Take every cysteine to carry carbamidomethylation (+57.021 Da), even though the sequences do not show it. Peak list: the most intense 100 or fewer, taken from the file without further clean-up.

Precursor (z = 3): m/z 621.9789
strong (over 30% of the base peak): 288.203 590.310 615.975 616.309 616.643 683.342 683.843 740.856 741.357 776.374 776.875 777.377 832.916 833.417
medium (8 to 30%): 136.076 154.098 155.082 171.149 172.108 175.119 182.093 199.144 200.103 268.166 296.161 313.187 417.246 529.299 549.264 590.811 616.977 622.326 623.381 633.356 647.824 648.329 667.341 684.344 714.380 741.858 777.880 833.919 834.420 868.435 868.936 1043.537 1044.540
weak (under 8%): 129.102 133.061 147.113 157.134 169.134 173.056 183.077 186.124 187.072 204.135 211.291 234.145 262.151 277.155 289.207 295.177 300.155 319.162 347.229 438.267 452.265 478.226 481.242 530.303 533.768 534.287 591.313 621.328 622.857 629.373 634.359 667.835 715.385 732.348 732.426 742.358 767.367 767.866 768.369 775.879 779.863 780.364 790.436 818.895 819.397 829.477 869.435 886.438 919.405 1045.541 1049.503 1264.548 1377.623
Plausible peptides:
- QAIADADIYQSRDEIR	near certain, 99%
Modifications: none
Chemical formula: C78H126N24O29
Intensity explained: 77%
Bonds covered: 11 of 15
Neutral mass: 1862.915 Da
Matched peaks:
175.119: y(1)+ +R
288.203: y(2)+ +I
417.246: y(3)+ +E
533.768: y(8)++
590.310: y(9)++ +I
647.824: y(10)++ +D
683.342: y(11)++ +A
740.856: y(12)++ +D
776.374: y(13)++ +A
832.916: y(14)++ +I
868.435: y(15)++ +A
200.103: b(2)+ +QA
313.187: b(3)+ +I
886.438: y(7)-NH3+
1049.503: y(8)-NH3+
732.348: y(12)-NH3++
767.367: y(13)-H2O++
182.093: b(2)-H2O+
183.077: b(2)-NH3+
295.177: b(3)-H2O+
296.161: b(3)-NH3+
481.242: b(5)-H2O+
779.863: b(14)-H2O++
172.108: a(2)+
615.975: prec-H2O+++
187.072: int. AD
277.155: int. IY
300.155: int. IAD
136.076: Imm-Y
289.207: y(2)+ M+1
590.811: y(9)++ M+1
591.313: y(9)++ M+2
616.309: prec-H2O+++ M+1
616.643: prec-H2O+++ M+2
616.977: prec-H2O+++ M+3
648.329: y(10)++ M+1
683.843: y(11)++ M+1
684.344: y(11)++ M+2
741.357: y(12)++ M+1
741.858: y(12)++ M+2
742.358: y(12)++ M+3
767.866: y(13)-H2O++ M+1
768.369: y(13)-H2O++ M+2
776.875: y(13)++ M+1
777.377: y(13)++ M+2
777.880: y(13)++ M+3
780.364: b(14)-H2O++ M+1
833.417: y(14)++ M+1
833.919: y(14)++ M+2
834.420: y(14)++ M+3
868.936: y(15)++ M+1
869.435: y(15)++ M+2

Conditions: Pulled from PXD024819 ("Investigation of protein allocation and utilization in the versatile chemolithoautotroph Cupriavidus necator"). Source organism: Cupriavidus necator H16. Experimental condition: strain: H16 (DSM 428); genome: GCA_000009285.2; material: whole cells; setting: chemostat steady state; medium: minimal medium, ammonium limitation (fructose carbon source); dilution rate: 0.20 per hour. Enzymatic digestion was performed using trypsin. Setup: Q Exactive HF, HCD.